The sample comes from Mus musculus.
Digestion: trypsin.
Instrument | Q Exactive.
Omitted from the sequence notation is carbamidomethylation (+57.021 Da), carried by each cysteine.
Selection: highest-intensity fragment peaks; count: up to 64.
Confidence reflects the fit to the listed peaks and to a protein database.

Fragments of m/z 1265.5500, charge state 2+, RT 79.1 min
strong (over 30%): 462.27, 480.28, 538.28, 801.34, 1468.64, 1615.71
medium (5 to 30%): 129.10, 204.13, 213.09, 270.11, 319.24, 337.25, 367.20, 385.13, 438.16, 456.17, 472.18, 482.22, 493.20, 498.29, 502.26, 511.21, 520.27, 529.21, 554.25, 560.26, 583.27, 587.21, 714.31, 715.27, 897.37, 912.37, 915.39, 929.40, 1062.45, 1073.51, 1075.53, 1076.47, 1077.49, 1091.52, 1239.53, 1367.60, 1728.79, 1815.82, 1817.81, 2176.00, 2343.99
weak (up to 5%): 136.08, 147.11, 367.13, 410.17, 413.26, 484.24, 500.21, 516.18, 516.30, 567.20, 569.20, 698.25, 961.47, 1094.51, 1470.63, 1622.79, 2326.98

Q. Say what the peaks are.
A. 129.10 y1-H2O | 136.08 imm(Y) | 147.11 y1 | 204.13 y2 | 213.09 int(PD) | 270.11 int(DGP) | 367.20 y3 | 385.13 int(DGPD) | 438.16 b5-H2O | 456.17 b5 | 472.18 int(PDMQ) | 482.22 y4 | 569.20 b6-H2O | 583.27 y5 | 587.21 b6 | 698.25 b7-NH3 | 714.31 y6 | 715.27 b7 | 801.34 y7 | 897.37 b9-H2O | 912.37 y8-NH3 | 915.39 b9 | 929.40 y8 | 1062.45 b10 | 1076.47 y9 | 1239.53 y10 | 1367.60 y11 | 1468.64 y12 | 1615.71 y13 | 1728.79 y14 | 1815.82 y15

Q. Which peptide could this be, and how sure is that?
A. ADGPDMQSLFTQYFQSMTDYGK
Reliability: 99%
Other possibilities: none

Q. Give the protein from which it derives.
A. Apolipoprotein A-II (Apoa2, P09813), residues 25 to 46.

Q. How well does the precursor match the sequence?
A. Theoretical m/z 1265.5487; mass error +1.0 ppm.

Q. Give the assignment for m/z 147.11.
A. For m/z 147.11, the assignment is y1: the last residue (K), charge 1+.

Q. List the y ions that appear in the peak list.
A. y1, y2, y3, y4, y5, y6, y7, y8, y9, y10, y11, y12, y13, y14 and y15.